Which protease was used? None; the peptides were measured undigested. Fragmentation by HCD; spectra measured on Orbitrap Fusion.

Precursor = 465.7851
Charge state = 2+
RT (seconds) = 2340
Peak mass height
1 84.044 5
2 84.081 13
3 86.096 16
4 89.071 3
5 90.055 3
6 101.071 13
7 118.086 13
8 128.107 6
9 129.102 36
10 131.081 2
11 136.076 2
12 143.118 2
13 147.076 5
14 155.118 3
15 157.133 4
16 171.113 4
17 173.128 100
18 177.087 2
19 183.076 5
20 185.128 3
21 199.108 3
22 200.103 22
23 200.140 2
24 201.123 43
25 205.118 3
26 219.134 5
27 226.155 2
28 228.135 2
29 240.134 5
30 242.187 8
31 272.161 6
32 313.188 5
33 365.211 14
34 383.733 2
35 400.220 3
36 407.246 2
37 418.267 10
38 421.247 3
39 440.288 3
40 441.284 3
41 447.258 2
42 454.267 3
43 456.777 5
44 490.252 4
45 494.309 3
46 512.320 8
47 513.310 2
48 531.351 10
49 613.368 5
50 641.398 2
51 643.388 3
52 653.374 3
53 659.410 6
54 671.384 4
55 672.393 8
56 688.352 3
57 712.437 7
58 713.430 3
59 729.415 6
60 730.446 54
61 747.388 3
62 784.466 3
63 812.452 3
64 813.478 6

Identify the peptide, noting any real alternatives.
TVAQIKATV (confidence 0.99)

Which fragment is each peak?
a2 = 173.128; y7 = 730.446; b2 = 201.123; AQ internal = 200.103; imm. L/I = 86.096; imm. K-NH3 = 84.081; y1 = 118.086; imm. Q = 101.071; y5 = 531.351; y4 = 418.267; b7 = 712.437; y6 = 659.410; b8 = 813.478; b3 = 272.161; y2 = 219.134; AQI internal = 313.188; parent-H2O(2+) = 456.777; imm. Q-NH3 = 84.044; VA internal = 171.113; b4 = 400.220; AQIK internal = 441.284; VA-CO internal = 143.118; b8(2+) = 407.246; b6 = 641.398; KA internal = 200.140
Further peaks fit a co-eluting peptide: KLPTPTSSV, 2+, precursor 465.27. Ions: y2 = 205.118; b2 = 242.187; b4 = 440.288; y5 = 490.252; y7 = 688.352; b8 = 812.452